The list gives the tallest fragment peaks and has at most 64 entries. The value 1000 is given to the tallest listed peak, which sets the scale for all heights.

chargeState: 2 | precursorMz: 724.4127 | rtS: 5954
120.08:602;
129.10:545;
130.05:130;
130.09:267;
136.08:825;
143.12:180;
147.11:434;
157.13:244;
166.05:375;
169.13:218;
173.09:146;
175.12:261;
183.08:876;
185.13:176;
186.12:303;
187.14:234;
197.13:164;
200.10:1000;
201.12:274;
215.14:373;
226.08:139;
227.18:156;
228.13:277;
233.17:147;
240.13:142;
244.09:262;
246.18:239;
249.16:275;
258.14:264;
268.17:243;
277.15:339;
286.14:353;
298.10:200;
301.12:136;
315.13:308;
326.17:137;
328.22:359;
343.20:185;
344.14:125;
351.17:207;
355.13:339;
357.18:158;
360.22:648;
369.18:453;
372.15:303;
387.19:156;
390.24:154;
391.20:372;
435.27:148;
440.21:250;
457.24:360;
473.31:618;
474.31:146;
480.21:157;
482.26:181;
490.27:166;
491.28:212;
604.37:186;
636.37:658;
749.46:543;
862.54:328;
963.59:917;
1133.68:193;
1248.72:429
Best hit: AQDGITIIYLNVK (0.99)
Mods: none; Chemical formula: C66H110N16O20; Precursor mass error: +1.8 ppm; Share of listed intensity explained: 69%; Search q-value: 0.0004; Neutral mass: 1446.811 Da; Residues whose order the peaks leave open: A1-Q2
Ions assigned: y1-18 (129.10); y1-17 (130.09); Imm-Y (136.08); y1 (147.11); b2-17 (183.08); int IT-28 (187.14); int IT-18 (197.13); b2 (200.10); int IT (215.14); int II (227.18); int LN (228.13); int QD (244.09); y2 (246.18); int IY-28 (249.16); int IY (277.15); int DGI (286.14); b3-17 (298.10); int QDG (301.12); b3 (315.13); int ITI (328.22); y3-17 (343.20); b4-17 (355.13); y3 (360.22); b4 (372.15); int DGIT (387.19); int IIY (390.24); int YLN (391.20); y4 (473.31); int YLNV (490.27); int TIIY (491.28); y5 (636.37); y6 (749.46); y7 (862.54); y8 (963.59); y10 (1133.68); y11 (1248.72)

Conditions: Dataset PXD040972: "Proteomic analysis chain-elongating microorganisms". The sample: organism: Clostridium kluyveri-dominated enrichment culture; material: cell pellet; medium: mineral medium. Digested with trypsin. Instrument: Q Exactive (fragmentation by HCD).